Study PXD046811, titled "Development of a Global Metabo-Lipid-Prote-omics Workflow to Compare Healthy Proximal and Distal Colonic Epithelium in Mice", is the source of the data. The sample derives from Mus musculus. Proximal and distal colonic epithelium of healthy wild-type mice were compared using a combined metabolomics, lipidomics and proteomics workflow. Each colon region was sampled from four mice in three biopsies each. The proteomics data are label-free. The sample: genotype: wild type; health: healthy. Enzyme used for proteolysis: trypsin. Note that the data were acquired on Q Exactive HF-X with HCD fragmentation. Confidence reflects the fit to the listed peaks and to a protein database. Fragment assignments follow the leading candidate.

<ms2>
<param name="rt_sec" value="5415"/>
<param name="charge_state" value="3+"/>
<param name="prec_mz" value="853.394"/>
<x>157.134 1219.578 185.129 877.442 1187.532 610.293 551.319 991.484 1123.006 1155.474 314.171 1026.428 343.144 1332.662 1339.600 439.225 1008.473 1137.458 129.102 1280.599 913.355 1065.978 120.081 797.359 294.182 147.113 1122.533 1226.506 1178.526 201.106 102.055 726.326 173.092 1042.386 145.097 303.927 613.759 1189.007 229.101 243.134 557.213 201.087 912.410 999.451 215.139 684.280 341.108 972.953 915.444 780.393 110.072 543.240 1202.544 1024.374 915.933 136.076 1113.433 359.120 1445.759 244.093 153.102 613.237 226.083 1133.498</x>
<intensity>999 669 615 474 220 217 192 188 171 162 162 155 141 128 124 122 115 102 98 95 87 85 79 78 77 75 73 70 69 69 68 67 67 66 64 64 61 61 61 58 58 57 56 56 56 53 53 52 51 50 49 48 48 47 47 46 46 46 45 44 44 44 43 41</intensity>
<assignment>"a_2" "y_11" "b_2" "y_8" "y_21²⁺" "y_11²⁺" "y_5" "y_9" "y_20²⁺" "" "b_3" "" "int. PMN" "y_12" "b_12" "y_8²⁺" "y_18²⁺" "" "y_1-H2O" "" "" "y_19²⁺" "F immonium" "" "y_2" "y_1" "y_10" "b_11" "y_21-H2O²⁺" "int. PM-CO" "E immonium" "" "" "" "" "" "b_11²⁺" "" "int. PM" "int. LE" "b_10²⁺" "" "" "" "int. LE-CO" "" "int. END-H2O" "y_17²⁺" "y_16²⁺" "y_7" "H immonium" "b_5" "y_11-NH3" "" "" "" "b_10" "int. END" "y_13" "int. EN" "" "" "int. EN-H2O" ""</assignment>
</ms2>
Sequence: ALENDADC[Carbamidomethyl]SHLLPMNPNDGSLFK, 99%
Modified residues: carbamidomethylation on C8
Organism: Mus musculus